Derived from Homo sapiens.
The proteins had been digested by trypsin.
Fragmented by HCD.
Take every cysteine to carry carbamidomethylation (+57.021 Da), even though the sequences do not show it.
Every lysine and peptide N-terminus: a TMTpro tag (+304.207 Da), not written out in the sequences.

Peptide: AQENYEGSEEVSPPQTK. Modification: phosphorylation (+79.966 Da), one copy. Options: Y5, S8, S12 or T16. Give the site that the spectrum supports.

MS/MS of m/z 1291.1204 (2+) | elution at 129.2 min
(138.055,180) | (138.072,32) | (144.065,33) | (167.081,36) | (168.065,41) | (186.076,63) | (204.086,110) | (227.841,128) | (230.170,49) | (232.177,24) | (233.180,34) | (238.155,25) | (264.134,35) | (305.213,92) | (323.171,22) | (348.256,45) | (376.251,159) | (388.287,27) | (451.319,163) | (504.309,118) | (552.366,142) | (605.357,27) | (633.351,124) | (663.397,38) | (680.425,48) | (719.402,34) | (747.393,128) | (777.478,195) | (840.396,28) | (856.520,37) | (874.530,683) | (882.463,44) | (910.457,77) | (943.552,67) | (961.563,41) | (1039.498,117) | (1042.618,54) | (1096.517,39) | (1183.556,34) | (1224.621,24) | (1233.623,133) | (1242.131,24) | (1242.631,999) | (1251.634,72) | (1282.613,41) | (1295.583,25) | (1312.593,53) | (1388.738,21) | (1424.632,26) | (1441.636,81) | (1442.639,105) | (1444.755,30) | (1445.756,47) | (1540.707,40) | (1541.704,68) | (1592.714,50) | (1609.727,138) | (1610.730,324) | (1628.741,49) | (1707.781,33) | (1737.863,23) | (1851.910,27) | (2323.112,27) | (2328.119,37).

The modification resides on S12; written in full, AQENYEGSEEVS(+79.97)PPQTK. b9 at 1312.593, b10 at 1441.636 and b11 at 1540.707: consistent with S12, not with S8. Supporting ion data: y2 at 552.366, y4 at 777.478 and y5 at 874.530. Fit: S12, not T16. Putting the modification on S12 matches b5 at 910.457, b6 at 1039.498 and b10 at 1441.636; putting it on Y5 does not.

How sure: 99%
Explained peaks: 305.213 (whole tag) | 323.171 (internal-PPQ) | 348.256 (a1) | 376.251 (b1) | 451.319 (y1) | 504.309 (b2) | 552.366 (y2) | 605.357 (a3) | 633.351 (b3) | 663.397 (y3-NH3) | 680.425 (y3) | 719.402 (a4) | 747.393 (b4) | 777.478 (y4) | 856.520 (y5-H2O) | 874.530 (y5) | 882.463 (a5) | 910.457 (b5) | 943.552 (y6-H3PO4) | 1039.498 (b6) | 1042.618 (y7-H3PO4) | 1096.517 (b7) | 1183.556 (b8) | 1242.131 (p-H3PO4++) | 1251.634 (y8-H2O) | 1282.613 (p-NH3++) | 1312.593 (b9) | 1441.636 (b10) | 1442.639 (b10 13C) | 1444.755 (y11-H3PO4) | 1445.756 (y11-H3PO4 13C) | 1540.707 (b11) | 1541.704 (b11 13C) | 1609.727 (b12-H3PO4)